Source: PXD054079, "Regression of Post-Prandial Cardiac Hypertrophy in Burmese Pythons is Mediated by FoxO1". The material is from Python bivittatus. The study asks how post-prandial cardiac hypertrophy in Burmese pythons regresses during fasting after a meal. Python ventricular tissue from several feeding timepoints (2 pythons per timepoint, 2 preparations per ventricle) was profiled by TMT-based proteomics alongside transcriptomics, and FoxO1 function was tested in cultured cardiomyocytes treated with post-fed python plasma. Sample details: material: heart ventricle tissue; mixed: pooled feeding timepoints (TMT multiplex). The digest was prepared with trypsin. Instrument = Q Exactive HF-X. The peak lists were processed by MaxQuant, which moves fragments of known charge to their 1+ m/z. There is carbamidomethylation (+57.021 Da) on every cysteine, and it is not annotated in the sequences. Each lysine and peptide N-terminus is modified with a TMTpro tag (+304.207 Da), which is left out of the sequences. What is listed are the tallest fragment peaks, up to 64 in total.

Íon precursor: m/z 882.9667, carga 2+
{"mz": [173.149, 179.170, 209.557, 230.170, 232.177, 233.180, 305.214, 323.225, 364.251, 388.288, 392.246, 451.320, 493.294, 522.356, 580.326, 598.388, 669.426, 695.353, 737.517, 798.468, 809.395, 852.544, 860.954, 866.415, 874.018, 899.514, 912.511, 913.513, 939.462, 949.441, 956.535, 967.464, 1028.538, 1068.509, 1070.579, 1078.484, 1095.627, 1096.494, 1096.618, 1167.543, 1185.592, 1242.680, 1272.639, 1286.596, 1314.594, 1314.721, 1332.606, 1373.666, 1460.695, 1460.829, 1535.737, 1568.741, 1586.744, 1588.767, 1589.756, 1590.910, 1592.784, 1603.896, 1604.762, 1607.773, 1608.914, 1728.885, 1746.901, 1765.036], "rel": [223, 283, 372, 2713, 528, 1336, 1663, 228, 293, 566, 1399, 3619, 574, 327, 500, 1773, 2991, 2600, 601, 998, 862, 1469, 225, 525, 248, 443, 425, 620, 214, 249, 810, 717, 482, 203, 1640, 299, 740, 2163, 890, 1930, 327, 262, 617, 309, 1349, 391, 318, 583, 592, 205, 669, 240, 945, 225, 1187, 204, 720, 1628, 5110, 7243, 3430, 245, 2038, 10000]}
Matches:
1. STSDNGTEAFK, very high
Formula: C63[13C]14H123N15[15N]4O27 | Precursor error: +0.1 ppm | Cleavages seen: 10 of 10 | From protein: Sorbin and SH3 domain-containing protein 2 isoform X1 (SORBS2, A0A9F5MUI1) | Protein positions: 472-482 | Taxon: Python bivittatus | Measured neutral mass: 1763.919 Da
Peak identities: y1 (451.320); y3 (669.426); b4 (695.353); b9 (1167.543); y2 (598.388); whole tag (305.214); y7 (1070.579); b1 (392.246); y4 (798.468); b5 (809.395); y6 (956.535); b7 (967.464); y9 (1272.639); b2 (493.294); b6 (866.415); b3 (580.326); y5 (899.514); a1 (364.251)